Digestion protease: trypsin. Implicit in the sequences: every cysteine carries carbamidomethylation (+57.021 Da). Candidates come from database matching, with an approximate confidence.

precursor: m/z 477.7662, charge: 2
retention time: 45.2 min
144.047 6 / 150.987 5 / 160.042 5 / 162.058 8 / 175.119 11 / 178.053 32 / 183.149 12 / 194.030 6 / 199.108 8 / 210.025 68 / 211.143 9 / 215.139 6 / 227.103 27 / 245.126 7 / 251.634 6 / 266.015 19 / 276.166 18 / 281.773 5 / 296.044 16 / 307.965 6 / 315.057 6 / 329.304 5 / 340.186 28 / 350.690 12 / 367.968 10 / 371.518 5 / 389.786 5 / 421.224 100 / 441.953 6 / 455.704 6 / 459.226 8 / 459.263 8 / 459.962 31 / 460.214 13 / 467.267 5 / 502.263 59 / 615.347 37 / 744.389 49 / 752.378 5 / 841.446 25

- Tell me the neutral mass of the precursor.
  Subtract 1.00728 from the m/z and multiply the result by 2: 953.518 Da.

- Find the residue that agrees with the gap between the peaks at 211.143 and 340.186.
  The gap equals 129.043 and corresponds to glutamate (E), which has a residue mass of 129.043.

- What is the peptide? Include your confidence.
    LPELPETR (almost certain)

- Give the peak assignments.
  175.119  y1
183.149  a2
199.108  internal PE-CO
211.143  b2
227.103  internal PE
251.634  y4++
276.166  y2
340.186  b3
421.224  y7++
502.263  y4
615.347  y5
744.389  y6
841.446  y7